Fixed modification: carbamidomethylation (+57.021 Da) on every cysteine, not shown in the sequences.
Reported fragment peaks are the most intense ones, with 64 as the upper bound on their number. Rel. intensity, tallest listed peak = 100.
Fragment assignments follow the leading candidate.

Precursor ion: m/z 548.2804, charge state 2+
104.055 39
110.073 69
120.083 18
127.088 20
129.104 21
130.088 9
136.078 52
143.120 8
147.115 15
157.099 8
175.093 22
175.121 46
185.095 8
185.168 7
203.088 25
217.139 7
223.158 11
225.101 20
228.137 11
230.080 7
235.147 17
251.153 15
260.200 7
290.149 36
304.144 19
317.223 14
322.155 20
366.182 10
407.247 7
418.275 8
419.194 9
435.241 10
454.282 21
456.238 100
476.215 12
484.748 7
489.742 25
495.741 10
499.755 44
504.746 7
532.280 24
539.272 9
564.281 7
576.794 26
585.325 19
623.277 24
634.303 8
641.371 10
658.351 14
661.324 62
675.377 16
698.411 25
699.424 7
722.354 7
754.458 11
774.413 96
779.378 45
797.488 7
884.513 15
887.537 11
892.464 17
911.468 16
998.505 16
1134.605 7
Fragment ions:
imm(H)	110.073
a2+	157.099
y1+	175.121
b2+	185.095
int HL-CO	223.158
int SH	225.101
int HL	251.153
y2+	290.149
b3-H2O+	304.144
b3+	322.155
a4+	407.247
y3+	419.194
b4+	435.241
y7++	456.238
y8++	499.755
y4+	532.280
parent-H2O++	539.272
b5+	564.281
y5+	661.324
y6+	774.413
y7+	911.468
y8+	998.505
ID: PSHLELEDR (99%)
Calculated mass: 1094.5356 Da
Error: +9.7 ppm
Bond coverage: 8 of 8
Taxon: Carnobacterium maltaromaticum
Residues whose order the peaks leave open: none

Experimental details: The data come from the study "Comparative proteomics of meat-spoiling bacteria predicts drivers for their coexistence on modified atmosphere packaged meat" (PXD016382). Conditions of this sample: material: bacterial cells; medium: meat simulation medium; time: exponential growth phase. The protease used was trypsin. Acquisition details: instrument Q Exactive HF-X, fragmentation HCD.